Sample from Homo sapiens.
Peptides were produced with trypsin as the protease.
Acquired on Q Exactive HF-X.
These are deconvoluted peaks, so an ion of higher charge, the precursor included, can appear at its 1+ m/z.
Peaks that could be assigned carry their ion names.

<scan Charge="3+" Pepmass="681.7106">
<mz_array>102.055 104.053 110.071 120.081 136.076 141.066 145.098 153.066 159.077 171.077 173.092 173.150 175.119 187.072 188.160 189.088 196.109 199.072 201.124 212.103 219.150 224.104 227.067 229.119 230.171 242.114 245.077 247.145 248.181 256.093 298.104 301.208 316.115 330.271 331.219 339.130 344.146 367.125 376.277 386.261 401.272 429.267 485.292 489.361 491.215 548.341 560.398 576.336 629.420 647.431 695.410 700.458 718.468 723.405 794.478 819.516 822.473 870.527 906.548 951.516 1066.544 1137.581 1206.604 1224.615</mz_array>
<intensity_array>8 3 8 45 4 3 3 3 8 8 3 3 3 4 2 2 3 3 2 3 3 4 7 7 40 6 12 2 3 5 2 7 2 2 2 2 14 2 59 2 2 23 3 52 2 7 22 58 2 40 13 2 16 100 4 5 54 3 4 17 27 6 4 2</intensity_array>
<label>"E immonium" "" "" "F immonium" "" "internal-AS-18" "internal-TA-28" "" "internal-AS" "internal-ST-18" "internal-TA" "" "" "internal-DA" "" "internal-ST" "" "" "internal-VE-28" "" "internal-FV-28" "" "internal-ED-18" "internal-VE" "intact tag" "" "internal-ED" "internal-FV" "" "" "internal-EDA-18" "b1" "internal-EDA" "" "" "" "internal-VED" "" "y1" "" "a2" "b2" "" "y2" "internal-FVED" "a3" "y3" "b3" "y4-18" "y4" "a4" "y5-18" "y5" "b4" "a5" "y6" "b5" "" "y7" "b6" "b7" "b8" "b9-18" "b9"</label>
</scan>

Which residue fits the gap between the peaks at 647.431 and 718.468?
The spacing comes out at 71.037. That corresponds to alanine (A), residue mass 71.037.

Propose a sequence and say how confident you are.
[TMT6plex]-AQFFVEDASTASALK[TMT6plex] (high, 99%)

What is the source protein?
Nuclear RNA export factor 1 (NXF1, Q9UBU9), residues 159 to 173.

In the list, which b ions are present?
b1, b2, b3, b4, b5, b6, b7, b8 and b9.

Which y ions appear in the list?
y1, y2, y3, y4, y5, y6 and y7.

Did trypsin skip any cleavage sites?
No missed sites.